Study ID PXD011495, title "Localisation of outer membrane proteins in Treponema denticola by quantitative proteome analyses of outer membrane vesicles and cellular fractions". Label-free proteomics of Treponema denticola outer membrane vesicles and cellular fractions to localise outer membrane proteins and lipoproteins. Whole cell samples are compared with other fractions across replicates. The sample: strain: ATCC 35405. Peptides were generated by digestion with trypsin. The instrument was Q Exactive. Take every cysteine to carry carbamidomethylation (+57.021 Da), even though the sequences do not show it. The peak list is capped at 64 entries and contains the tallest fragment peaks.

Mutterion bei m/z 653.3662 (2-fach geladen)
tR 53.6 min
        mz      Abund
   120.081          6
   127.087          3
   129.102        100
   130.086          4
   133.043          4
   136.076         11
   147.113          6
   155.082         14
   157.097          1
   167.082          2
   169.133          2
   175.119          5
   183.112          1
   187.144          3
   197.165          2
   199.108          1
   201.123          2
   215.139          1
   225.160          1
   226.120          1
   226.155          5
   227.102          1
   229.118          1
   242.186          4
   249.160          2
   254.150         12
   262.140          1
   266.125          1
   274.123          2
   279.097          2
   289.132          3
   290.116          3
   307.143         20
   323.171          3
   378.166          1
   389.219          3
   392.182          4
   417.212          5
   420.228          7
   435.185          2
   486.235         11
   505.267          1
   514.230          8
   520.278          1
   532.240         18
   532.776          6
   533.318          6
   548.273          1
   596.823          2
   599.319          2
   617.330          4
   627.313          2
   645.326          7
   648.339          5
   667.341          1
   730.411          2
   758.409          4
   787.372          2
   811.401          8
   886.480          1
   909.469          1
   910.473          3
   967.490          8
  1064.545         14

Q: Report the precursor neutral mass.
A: 1304.718 Da, obtained as 2 × (m/z − 1.00728).

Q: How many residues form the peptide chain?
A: Its length is 11 residues.

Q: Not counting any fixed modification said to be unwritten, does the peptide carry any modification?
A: Nope.

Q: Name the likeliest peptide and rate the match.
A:
1. IKPGVYDIICK (confidence 99%)

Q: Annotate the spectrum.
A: y1-18 129.102, y1-17 130.086, Imm-C(cam) 133.043, Imm-Y 136.076, y1 147.113, b2-17 225.160, b2 242.186, internal-PGV 254.150, y2-18 289.132, y2-17 290.116, y2 307.143, internal-VYD 378.166, internal-YDI 392.182, internal-PGVY 417.212, y3 420.228, internal-GVYD 435.185, internal-YDII 505.267, internal-PGVYD 532.240, y9^2+ 532.776, y10^2+ 596.823, internal-PGVYDI 645.326, y5 648.339, y6 811.401, y7 910.473, y8 967.490, y9 1064.545

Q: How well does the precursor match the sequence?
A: Calc. m/z 653.3654, error +1.2 ppm.

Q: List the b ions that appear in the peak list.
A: b2.

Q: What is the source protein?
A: Modulator of DNA gyrase family protein (TDE_1309, Q73N47), residues 238 to 248.

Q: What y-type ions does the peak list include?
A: y1, y2, y3, y5, y6, y7, y8, y9 and y10.